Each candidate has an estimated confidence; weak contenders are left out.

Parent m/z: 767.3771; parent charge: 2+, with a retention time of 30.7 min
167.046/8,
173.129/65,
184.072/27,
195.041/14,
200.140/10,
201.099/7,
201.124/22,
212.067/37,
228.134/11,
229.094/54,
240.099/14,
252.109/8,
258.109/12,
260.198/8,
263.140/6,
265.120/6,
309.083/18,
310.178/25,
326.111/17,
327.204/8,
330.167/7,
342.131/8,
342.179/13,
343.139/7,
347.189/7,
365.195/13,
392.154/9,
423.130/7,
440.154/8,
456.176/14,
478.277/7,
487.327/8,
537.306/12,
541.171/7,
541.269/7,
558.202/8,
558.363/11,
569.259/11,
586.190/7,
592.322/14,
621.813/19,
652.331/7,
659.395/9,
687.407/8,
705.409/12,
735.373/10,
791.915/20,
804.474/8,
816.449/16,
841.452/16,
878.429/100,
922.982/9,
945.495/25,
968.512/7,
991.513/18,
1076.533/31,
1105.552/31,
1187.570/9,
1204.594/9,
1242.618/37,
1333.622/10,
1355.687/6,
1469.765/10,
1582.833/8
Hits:
#1 SIEQMEEEANLIK (99%)
Intensity explained: 22%
Order not shown by the fragments: S1-I2, N10-L11, I12-K13
Annotation:
167.046/8 unknown,
173.129/65 a2,
184.072/27 unknown,
195.041/14 unknown,
200.140/10 unknown,
201.099/7 unknown,
201.124/22 b2,
212.067/37 unknown,
228.134/11 unknown,
229.094/54 unknown,
240.099/14 unknown,
252.109/8 unknown,
258.109/12 unknown,
260.198/8 y2,
263.140/6 unknown,
265.120/6 unknown,
309.083/18 unknown,
310.178/25 unknown,
326.111/17 unknown,
327.204/8 unknown,
330.167/7 b3,
342.131/8 unknown,
342.179/13 unknown,
343.139/7 unknown,
347.189/7 unknown,
365.195/13 unknown,
392.154/9 unknown,
423.130/7 unknown,
440.154/8 unknown,
456.176/14 unknown,
478.277/7 unknown,
487.327/8 y4,
537.306/12 unknown,
541.171/7 unknown,
541.269/7 unknown,
558.202/8 unknown,
558.363/11 y5,
569.259/11 unknown,
586.190/7 unknown,
592.322/14 unknown,
621.813/19 unknown,
652.331/7 unknown,
659.395/9 unknown,
687.407/8 y6,
705.409/12 unknown,
735.373/10 unknown,
791.915/20 unknown,
804.474/8 unknown,
816.449/16 y7,
841.452/16 unknown,
878.429/100 unknown,
922.982/9 unknown,
945.495/25 y8,
968.512/7 unknown,
991.513/18 unknown,
1076.533/31 y9,
1105.552/31 unknown,
1187.570/9 y10-NH3,
1204.594/9 y10,
1242.618/37 unknown,
1333.622/10 unknown,
1355.687/6 unknown,
1469.765/10 unknown,
1582.833/8 unknown
Probable co-eluting peptide: NNNNYVLNIHNIPEDNLYK (3+), giving 229.094 (b2); 310.178 (y2); 343.139 (b3); 537.306 (y4); 652.331 (y5); 878.429 (y7); 991.513 (y8); 1105.552 (y9); 1242.618 (y10); 1582.833 (y13)

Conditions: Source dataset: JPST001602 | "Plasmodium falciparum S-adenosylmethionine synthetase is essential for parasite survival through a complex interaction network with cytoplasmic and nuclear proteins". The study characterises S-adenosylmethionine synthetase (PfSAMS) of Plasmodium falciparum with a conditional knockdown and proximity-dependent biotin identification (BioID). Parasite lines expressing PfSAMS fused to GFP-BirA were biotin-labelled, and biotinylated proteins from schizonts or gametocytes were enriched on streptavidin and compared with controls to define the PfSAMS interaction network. Conditions of this sample: organism: Plasmodium falciparum; strain: NF54; extract: streptavidin pull-down of biotinylated proteins; method: nanoLC-MS/MS Orbitrap Exploris 480 DDA positive mode. Proteins were digested with trypsin. Fragmentation used: HCD.